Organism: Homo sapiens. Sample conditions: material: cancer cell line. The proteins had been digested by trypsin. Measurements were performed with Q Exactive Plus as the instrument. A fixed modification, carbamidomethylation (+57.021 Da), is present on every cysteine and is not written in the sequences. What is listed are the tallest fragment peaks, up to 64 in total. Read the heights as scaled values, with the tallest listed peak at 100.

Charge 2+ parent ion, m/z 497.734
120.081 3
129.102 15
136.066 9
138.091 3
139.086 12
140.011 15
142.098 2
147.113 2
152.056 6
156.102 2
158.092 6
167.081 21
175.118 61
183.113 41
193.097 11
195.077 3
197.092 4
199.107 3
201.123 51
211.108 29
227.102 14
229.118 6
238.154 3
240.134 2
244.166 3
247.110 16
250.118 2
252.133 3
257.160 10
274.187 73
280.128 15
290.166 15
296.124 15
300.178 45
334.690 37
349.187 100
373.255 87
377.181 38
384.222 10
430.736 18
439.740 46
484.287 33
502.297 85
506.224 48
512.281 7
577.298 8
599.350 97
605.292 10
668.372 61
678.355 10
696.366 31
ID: EVS(ph)PEVVR
Assignment confidence: very high, 99%
Alternative assignments: none
Elemental formula: C39H68N11O17P
Share of listed intensity explained: 57%
Bond coverage: 6 of 7
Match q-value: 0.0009
Source protein: Zinc finger CCCH domain-containing protein 13 (ZC3H13, Q5T200)
Protein positions: 196-203
Peak labels: 158.092 is y1-NH3; 175.118 is y1; 199.107 is int PE-CO; 201.123 is a2; 211.108 is b2-H2O; 227.102 is int PE; 229.118 is b2; 257.160 is y2-NH3; 274.187 is y2; 300.178 is y5^2; 334.690 is y6-H3PO4^2; 373.255 is y3; 384.222 is y7-H3PO4^2; 484.287 is y4-H2O; 502.297 is y4; 599.350 is y5; 668.372 is y6-H3PO4